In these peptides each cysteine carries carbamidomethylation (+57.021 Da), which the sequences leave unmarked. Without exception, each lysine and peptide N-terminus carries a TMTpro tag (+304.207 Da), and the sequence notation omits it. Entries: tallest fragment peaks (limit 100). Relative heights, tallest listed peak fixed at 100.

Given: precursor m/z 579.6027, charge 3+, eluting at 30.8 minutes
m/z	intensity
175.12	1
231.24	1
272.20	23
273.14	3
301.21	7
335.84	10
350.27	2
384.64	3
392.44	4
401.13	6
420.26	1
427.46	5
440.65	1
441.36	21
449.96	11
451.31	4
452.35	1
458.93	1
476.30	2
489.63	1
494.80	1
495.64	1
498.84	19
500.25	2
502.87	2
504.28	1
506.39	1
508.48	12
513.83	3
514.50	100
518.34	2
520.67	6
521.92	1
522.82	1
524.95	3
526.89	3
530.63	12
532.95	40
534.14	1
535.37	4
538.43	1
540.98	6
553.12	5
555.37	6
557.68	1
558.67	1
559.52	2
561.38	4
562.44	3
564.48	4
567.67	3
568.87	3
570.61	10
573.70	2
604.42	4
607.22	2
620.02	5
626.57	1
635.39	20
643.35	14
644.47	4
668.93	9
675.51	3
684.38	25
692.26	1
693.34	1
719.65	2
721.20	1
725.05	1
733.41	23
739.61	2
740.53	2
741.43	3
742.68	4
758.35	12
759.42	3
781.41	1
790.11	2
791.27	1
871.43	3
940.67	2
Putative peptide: RAS[+79.9663]S[+79.9663]LDLEEPR
Certainty: 99%
Other candidates: -
Precursor mass error: -0.3 ppm
Share of listed intensity explained: 50%
Bonds covered: 7 of 10
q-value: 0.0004
Source protein: SH3 domain and tetratricopeptide repeats 1 (Sh3tc1, G3X9F6)
Position in protein: 479-489
Observed mass: 1735.786 Da
Order not fixed by the main ion series: R1-S3, P10-R11
Annotation: 514.50 b2-H2O, 684.38 b9-H3PO4++, 272.20 y2, 441.36 b5-H3PO4++, 498.84 b6-H3PO4++, 643.35 y5, 758.35 y6, 668.93 b8++, 301.21 b3-H3PO4++, 555.37 b7-H3PO4++, 401.13 y3, 620.02 b8-H3PO4++, 604.42 b7++, 644.47 y5 isotope, 384.64 b4-H3PO4++, 871.43 y7, 759.42 y6 isotope, 350.27 b3++

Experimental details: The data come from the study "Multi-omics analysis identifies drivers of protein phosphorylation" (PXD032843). Sample from Mus musculus. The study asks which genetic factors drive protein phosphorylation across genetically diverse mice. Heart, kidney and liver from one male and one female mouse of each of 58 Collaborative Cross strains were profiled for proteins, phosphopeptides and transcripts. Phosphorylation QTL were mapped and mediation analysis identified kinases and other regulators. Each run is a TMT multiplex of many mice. Conditions of this sample: strain: Collaborative Cross strains (mixed in multiplex); material: kidney; treatment: fasted 6 hours; extract: Fe-NTA phosphopeptide enrichment; multiplexed samples: male and female mice of 58 Collaborative Cross strains plus pooled reference. The peptides result from digestion with trypsin. How were the ions fragmented? By CID. Fragment m/z values are accurate only to about 0.5.